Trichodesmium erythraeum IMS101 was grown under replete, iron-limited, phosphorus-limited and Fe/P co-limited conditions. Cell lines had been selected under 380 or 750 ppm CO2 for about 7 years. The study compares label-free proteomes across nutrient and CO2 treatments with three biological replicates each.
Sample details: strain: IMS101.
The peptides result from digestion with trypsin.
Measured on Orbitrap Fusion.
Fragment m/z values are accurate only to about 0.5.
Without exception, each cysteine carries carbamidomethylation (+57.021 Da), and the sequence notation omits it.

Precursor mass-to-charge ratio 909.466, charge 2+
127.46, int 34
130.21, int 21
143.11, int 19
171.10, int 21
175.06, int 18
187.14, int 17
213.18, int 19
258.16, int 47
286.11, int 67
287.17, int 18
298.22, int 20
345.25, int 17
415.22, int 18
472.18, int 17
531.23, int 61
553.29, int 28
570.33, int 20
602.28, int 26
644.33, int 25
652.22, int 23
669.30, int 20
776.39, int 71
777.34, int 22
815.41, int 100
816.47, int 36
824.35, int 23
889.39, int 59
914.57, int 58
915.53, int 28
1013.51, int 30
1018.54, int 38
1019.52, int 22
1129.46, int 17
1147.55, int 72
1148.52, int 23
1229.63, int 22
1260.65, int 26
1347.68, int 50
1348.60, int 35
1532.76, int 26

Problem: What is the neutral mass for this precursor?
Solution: 1816.917 Da, i.e. (m/z − 1.00728) × 2.

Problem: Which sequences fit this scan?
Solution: VWSSESEVVGNIGEVVK
Match probability: 0.99

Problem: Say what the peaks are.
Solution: y8 815.41, b2 286.11, y5 531.23, y9 914.57, a2 258.16, y8 M+1 816.47, y10 1013.51, y9 M+1 915.53, y15 1532.76, y6 644.33, y12 1229.63, y3 345.25

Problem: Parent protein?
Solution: Methionyl-tRNA formyltransferase (fmt, Q114P5), residues 269 to 285.

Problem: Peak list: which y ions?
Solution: y3, y5, y6, y8, y9, y10, y12 and y15.

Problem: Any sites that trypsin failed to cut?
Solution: None present.